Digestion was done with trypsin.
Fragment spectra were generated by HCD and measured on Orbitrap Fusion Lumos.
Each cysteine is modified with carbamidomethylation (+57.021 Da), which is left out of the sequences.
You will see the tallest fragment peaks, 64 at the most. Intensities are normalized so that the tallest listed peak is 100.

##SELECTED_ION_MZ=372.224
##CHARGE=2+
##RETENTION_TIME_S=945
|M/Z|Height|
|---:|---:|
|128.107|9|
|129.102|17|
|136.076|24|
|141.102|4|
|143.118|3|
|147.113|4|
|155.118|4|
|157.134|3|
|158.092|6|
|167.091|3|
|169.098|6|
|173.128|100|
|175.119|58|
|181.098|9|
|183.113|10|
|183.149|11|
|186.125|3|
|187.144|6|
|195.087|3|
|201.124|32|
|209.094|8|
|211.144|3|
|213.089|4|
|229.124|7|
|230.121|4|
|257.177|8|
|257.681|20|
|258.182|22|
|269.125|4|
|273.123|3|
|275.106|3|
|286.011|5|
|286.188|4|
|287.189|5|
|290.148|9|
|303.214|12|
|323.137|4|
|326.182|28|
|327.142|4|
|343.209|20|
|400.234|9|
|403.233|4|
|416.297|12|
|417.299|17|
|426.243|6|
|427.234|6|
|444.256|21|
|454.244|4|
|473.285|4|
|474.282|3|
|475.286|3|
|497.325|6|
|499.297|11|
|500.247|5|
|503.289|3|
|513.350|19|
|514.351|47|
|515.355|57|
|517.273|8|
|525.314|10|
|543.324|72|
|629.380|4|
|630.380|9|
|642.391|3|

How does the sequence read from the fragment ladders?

A precursor at m/z 372.224 with charge 2+ means a neutral mass of 742.433 Da.

Start at 19.018 (water plus a proton) and follow the y series from the C-terminus:
y1 175.119: +156.101 = R
y3 343.209: +168.090 = a gap that could be A + P
y4 444.256: +101.047 = T
y5 543.324: +99.068 = V
y6 642.391: +99.067 = V
Intact peptide (MH+) less the final y ion: 101.05 = T

Together the steps give TVVT[168.090 Da]R, with each open stretch written as its mass.

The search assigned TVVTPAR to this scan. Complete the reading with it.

The gap of 168.090 is PA, calculated 168.090.
Its calculated mass is 742.434 Da, and the precursor gives 742.433.

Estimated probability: 99%
Peak identities: 141.102 internal PA-CO, 158.092 y1-NH3, 169.098 internal PA, 173.128 a2, 175.119 y1, 183.113 b2-H2O, 201.124 b2, 326.182 y3-NH3, 343.209 y3, 426.243 y4-H2O, 427.234 y4-NH3, 444.256 y4, 525.314 y5-H2O, 543.324 y5, 642.391 y6